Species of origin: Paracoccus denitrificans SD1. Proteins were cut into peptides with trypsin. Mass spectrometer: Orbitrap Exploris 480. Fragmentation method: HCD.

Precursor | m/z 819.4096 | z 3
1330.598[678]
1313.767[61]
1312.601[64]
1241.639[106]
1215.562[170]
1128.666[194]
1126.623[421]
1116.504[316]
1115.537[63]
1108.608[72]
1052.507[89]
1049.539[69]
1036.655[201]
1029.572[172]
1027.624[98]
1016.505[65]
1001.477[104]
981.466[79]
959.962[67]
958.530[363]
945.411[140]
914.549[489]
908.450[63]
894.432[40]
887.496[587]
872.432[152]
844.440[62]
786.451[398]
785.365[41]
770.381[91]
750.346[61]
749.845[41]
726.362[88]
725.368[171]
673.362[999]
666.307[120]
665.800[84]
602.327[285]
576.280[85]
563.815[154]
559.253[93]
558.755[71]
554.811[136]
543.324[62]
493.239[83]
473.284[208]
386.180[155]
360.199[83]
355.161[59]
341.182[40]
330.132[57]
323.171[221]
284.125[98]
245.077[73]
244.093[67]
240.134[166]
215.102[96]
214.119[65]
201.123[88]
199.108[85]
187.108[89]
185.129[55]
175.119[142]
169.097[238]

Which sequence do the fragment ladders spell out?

The 3+ precursor at m/z 819.4096 corresponds to a neutral mass of 2455.207 Da.

y-ion ladder, read starting at the C-terminus, from H2O plus a proton (19.018):
y1 175.119: +156.101 = R
y3 360.199: +185.080 = a gap consistent with A + N, or G + Q
y4 473.284: +113.085 = L/I
y5 602.327: +129.043 = E
y6 673.362: +71.035 = A
y7 786.451: +113.089 = L/I
y8 887.496: +101.045 = T
y9 958.530: +71.034 = A
y10 1029.572: +71.042 = A
y11 1126.623: +97.051 = P
y12 1241.639: +115.016 = D
Remaining mass between the last y ion and MH+: 1214.58 = a gap (residues unknown)

b series read N-terminus first; origin at a proton (1.007):
b 386.180: +385.173 = a gap (residues unknown)
b 725.368: +339.188 = a gap (residues unknown)
b 872.432: +147.064 = F
b 1001.477: +129.045 = E
b 1116.504: +115.027 = D
b 1215.562: +99.058 = V
b 1330.598: +115.036 = D

Putting the steps together: <385.173><339.188>FEDVDPAATLAEL<185.080>R. This is not a full sequence. Any L could be I.

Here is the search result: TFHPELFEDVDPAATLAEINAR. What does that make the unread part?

The gap of 385.173 is TFH, calculated 385.175.
The gap of 339.188 is PEL, calculated 339.179.
The gap of 185.080 is NA, calculated 185.080.
The peptide's calculated mass is 2455.202 Da.

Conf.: very high, 99%
Explained peaks: 169.097 is PA internal | 175.119 is y1 | 185.129 is LA internal | 187.108 is DV-CO internal | 215.102 is DV internal | 240.134 is PAA internal | 245.077 is ED internal | 284.125 is DPA internal | 330.132 is DVD internal | 341.182 is PAAT internal | 355.161 is DPAA internal | 360.199 is y3 | 386.180 is b3 | 473.284 is y4 | 554.811 is y11-H2O 2+ | 558.755 is b9 2+ | 559.253 is b9 2+ iso1 | 563.815 is y11 2+ | 602.327 is y5 | 665.800 is b11 2+ | 666.307 is b11 2+ iso1 | 673.362 is y6 | 725.368 is b6 | 749.845 is b13 2+ | 750.346 is b13 2+ iso1 | 785.365 is b14 2+ | 786.451 is y7 | 844.440 is a7 | 872.432 is b7 | 887.496 is y8 | 958.530 is y9 | 1001.477 is b8 | 1029.572 is y10 | 1108.608 is y11-H2O | 1116.504 is b9 | 1126.623 is y11 | 1215.562 is b10 | 1241.639 is y12 | 1312.601 is b11-H2O | 1330.598 is b11